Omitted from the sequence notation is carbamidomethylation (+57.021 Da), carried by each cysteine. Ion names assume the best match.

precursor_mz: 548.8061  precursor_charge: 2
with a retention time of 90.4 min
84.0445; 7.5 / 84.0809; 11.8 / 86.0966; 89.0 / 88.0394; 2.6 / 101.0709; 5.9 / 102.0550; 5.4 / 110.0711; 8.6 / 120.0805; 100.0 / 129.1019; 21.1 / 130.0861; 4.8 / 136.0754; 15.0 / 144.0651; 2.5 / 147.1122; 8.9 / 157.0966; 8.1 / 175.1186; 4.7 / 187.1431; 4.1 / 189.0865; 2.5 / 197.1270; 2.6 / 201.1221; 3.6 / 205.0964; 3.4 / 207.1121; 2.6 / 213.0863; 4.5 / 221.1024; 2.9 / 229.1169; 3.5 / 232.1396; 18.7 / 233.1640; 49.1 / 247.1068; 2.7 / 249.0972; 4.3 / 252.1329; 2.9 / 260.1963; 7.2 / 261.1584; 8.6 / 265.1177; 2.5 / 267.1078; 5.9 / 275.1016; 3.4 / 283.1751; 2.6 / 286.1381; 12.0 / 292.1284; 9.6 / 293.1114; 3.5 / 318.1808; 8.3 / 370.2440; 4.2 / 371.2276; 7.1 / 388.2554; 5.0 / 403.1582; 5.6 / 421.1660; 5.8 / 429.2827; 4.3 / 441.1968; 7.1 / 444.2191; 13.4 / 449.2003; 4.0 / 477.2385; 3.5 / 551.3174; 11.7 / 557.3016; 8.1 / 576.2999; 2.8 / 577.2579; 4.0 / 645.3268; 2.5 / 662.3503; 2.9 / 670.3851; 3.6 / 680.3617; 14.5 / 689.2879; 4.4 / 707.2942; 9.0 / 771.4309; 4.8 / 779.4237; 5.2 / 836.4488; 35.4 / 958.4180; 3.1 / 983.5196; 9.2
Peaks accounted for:
- 147.1122: y1
- 260.1963: y2
- 388.2554: y3
- 551.3174: y4
- 680.3617: y5
- 779.4237: y6
- 836.4488: y7
- 983.5196: y8
- 261.1584: b2
- 318.1808: b3
- 129.1019: y1-18
- 130.0861: y1-17
- 370.2440: y3-18
- 371.2276: y3-17
- 662.3503: y5-18
- 233.1640: a2
- 157.0966: GV internal
- 201.1221: VE-28 internal
- 205.0964: FG internal
- 229.1169: VE internal
- 265.1177: EY-28 internal
- 275.1016: EY-18 internal
- 286.1381: GVE internal
- 292.1284: YQ internal
- 293.1114: EY internal
- 449.2003: GVEY internal
- 84.0445: Imm-E-18
- 84.0809: Imm-K-17
- 86.0966: Imm-L/I
- 101.0709: Imm-Q
- 102.0550: Imm-E
- 120.0805: Imm-F
- 136.0754: Imm-Y
Hits:
* IFGVEYQIK - 99%
Modifications: none
Formula: C53H81N11O14
Explained intensity: 76%
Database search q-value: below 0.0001
Order taken from the database: none

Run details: The sample under study is from Mytilus edulis. Experimental condition: material: digestive gland mitochondria; extract: phosphoprotein enrichment; treatment: normoxic control. The proteins had been digested by trypsin. The mass spectrometer was Q Exactive.